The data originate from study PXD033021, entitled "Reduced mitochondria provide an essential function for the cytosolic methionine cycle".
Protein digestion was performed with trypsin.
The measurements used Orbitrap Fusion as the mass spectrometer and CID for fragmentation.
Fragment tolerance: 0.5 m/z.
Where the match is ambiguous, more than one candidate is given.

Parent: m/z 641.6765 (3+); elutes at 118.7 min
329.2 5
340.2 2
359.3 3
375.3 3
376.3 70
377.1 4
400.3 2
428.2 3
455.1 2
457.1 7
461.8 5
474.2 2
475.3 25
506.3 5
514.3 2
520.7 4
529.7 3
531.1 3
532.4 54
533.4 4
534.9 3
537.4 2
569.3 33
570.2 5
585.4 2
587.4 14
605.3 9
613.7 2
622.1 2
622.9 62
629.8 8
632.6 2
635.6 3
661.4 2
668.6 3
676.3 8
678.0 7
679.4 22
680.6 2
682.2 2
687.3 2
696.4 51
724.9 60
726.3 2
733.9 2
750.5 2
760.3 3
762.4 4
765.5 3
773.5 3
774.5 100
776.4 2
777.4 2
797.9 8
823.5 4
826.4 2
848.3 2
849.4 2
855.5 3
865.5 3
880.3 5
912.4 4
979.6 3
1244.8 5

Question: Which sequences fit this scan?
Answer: (tmt)-EPIPC(cam)TMDAFGVK(tmt)
Posterior probability: 0.99

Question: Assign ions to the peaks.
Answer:
* 376.3 = y1 +K(tmt)
* 475.3 = y2 +V
* 532.4 = y3 +G
* 679.4 = y4 +F
* 750.5 = y5 +A
* 865.5 = y6 +D
* 678.0 = y10 2+
* 569.3 = b3 +(tmt)-EPI
* 826.4 = b5 +PC(cam)
* 587.4 = b8 2+ +TMD
* 622.9 = b9 2+ +A
* 696.4 = b10 2+ +F
* 724.9 = b11 2+ +G
* 774.5 = b12 2+ +V
* 514.3 = y3-H2O
* 661.4 = y4-H2O
* 687.3 = b10-H2O 2+
* 428.2 = a2
* 533.4 = y3 isotope
* 570.2 = b3 isotope